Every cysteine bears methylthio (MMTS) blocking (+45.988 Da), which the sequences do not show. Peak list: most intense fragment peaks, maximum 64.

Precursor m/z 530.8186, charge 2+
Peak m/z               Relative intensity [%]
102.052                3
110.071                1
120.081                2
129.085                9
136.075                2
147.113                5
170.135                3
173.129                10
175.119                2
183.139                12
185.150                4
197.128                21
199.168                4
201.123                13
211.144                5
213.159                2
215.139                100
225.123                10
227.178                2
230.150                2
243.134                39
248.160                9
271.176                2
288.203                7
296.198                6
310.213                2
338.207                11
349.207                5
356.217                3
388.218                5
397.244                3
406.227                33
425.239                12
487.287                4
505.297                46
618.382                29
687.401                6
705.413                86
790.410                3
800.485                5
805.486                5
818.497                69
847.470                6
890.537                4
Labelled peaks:
a2: 215.139
y7: 705.413
y8: 818.497
y5: 505.297
b2: 243.134
y4: 406.227
y6: 618.382
internal LS: 201.123
b4-H2O: 425.239
b3-H2O: 338.207
b2-H2O: 225.123
internal LS-CO: 173.129
y2: 248.160
y7-H2O: 687.401
y3: 349.207
y1: 147.113
y4-H2O: 388.218
y8-H2O: 800.485
y5-H2O: 487.287
b3: 356.217
internal IV: 213.159
y2-H2O: 230.150
Leading candidate: EILSIVGTTK
Confidence: confident
Next best: none
Mods: none; Theoretical neutral mass: 1059.6176 Da; Precursor error: +4.8 ppm; Share of listed intensity explained: 82%; Bonds covered: 8 of 9; Protein match: Uncharacterized protein (POCTA_138.1.T0030431, A0A8S1RZB4); Neutral mass: 1059.623 Da; Order taken from the database: E1-I2

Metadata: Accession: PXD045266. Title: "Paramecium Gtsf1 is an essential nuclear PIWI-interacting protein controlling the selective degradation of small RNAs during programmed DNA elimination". The sample comes from Paramecium triaurelia. Experimental condition: strain: 51; material: whole cells; time: about 1.5 h before onset of autogamy; extract: anti-FLAG immunoprecipitation. The protease here was trypsin. Recorded on LTQ Orbitrap Elite.